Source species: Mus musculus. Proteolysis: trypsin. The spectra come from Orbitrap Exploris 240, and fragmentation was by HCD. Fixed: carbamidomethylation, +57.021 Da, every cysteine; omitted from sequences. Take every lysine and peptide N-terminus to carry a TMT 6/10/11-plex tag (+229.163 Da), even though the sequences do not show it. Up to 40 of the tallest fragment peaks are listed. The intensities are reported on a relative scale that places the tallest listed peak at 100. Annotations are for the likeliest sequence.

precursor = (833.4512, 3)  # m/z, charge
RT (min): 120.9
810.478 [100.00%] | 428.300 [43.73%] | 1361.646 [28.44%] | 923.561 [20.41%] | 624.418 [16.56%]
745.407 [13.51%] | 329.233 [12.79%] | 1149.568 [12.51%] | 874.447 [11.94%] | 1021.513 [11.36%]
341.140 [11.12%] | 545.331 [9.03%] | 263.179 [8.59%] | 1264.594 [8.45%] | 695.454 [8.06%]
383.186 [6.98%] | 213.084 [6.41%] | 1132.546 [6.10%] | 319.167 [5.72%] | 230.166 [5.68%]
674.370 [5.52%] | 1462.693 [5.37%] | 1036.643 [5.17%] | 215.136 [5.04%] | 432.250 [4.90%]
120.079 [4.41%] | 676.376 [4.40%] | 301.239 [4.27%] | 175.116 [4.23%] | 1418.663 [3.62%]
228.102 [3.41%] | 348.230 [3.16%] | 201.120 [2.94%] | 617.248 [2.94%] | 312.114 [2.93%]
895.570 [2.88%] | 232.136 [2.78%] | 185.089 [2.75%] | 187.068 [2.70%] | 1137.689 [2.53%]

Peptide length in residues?
21 amino acid residues.

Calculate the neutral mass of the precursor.
Multiplying (m/z − 1.00728) by 3 gives a neutral mass of 2497.332 Da.

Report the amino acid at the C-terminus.
Arginine (R).

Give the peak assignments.
175.116: y1
232.136: y2
319.167: y3
432.250: y4
545.331: y5
674.370: y6
745.407: y7
874.447: y8
1021.513: y9
1149.568: y10
1264.594: y11
1361.646: y12
1462.693: y13
329.233: b1
428.300: b2
624.418: b4
695.454: b5
810.478: b6
923.561: b7
1036.643: b8
1137.689: b9
1132.546: y10-NH3
301.239: a1
895.570: a7
185.089: int(PN[+0.9840]-CO)
187.068: int(AD)
201.120: int(LS)
213.084: int(PN[+0.9840])
215.136: int(IT)
341.140: int(PN[+0.9840]Q)
383.186: int(PVAD)
617.248: int(PN[+0.9840]QFE)
120.079: imm. F
230.166: tag ion

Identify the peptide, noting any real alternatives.
1. VVPVADIITPN[+0.9840]QFEAELLSGR, probability 0.99